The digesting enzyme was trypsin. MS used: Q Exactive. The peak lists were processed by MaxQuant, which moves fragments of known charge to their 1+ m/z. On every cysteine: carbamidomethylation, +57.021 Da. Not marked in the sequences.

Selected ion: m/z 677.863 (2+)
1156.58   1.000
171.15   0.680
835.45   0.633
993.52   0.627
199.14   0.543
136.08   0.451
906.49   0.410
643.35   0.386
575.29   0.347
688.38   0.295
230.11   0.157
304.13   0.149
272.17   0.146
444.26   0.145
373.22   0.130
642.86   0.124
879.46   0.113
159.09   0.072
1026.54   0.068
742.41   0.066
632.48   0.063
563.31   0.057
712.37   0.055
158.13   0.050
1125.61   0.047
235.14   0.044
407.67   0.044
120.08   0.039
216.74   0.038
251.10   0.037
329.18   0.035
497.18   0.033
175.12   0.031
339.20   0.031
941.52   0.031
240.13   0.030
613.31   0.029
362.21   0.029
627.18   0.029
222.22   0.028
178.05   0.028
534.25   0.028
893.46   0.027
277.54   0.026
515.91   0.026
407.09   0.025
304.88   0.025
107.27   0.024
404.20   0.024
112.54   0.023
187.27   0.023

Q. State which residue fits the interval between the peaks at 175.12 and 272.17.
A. That is a gap of 97.05, so it matches proline (P) (residue mass 97.05).

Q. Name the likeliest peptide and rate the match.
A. VVYSAFLMATPR
ID confidence: 99%

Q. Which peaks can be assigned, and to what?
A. 1156.58 = y10; 171.15 = a2; 835.45 = y7; 993.52 = y9; 199.14 = b2; 136.08 = Y immonium; 906.49 = y8; 575.29 = y5; 688.38 = y6; 272.17 = y2; 444.26 = y4; 373.22 = y3; 120.08 = F immonium; 251.10 = internal YS; 175.12 = y1; 362.21 = b3; 893.46 = b8-H2O

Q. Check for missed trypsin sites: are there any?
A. No site was missed.

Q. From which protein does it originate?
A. 116 kDa U5 small nuclear ribonucleoprotein component (EFTUD2, Q15029), residues 815 to 826.

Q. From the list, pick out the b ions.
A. b2 and b3.